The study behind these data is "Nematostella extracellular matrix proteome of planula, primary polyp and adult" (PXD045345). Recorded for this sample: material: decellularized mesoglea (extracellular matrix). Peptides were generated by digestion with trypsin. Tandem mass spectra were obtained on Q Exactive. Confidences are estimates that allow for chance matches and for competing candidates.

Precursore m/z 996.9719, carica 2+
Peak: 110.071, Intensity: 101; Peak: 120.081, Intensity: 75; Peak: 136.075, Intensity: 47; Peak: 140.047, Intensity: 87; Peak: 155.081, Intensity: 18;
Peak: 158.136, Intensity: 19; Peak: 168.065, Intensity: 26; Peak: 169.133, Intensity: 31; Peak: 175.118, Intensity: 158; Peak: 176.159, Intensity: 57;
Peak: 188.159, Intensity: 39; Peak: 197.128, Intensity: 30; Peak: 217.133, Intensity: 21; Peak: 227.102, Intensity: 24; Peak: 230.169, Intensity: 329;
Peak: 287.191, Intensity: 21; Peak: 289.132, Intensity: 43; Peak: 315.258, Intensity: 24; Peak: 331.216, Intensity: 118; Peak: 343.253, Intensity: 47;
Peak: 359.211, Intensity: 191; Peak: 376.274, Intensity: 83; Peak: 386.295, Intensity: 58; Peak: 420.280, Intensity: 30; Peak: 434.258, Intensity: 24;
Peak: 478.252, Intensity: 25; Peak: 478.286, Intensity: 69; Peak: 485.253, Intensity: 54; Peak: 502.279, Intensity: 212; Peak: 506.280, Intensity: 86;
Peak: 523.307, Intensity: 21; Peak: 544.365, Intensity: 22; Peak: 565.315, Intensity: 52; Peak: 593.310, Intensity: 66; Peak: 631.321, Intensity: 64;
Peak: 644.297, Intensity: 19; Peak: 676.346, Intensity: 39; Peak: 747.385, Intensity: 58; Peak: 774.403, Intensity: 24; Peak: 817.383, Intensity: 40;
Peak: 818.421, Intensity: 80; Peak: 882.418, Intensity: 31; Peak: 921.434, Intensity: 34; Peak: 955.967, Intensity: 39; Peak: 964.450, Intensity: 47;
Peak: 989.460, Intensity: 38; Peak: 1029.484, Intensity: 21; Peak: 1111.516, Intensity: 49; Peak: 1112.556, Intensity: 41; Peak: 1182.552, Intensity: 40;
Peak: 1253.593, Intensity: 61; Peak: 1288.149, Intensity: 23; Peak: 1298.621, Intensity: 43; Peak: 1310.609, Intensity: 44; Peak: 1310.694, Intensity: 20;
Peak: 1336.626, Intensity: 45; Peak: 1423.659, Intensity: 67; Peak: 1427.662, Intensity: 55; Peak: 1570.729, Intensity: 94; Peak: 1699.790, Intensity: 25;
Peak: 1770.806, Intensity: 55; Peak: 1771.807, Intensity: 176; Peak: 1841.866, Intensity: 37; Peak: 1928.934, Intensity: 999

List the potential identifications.
(tmt)-EFSM(ox)AAFFGEEPVMR
Chance of being right: 99%
Competing matches: -

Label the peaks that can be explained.
F immonium at 120.081 | y1 at 175.118 | tag ion at 230.169 | y2-NH3 at 289.132 | a1 at 331.216 | b1 at 359.211 | a2 at 478.286 | y4-NH3 at 485.253 | y4 at 502.279 | b2 at 506.280 | a3 at 565.315 | b3 at 593.310 | y5 at 631.321 | b4-CH4SO at 676.346 | b5-CH4SO at 747.385 | y7 at 817.383 | b6-CH4SO at 818.421 | b6 at 882.418 | y8 at 964.450 | b7 at 1029.484 | y9 at 1111.516 | b8-CH4SO at 1112.556 | y10 at 1182.552 | y11 at 1253.593 | b10-CH4SO at 1298.621 | y12-CH4SO at 1336.626 | y13-CH4SO at 1423.659 | b11-CH4SO at 1427.662 | y14-CH4SO at 1570.729

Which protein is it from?
Uncharacterized protein (NEMVEDRAFT_v1g246312, A7SN52), residues 357 to 371 (shared; other genes: 1).

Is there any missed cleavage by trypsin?
No.

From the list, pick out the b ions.
b1, b2, b3, b6 and b7.

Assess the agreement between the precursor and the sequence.
Compared with the calculated m/z (996.9735), the error amounts to -1.6 ppm.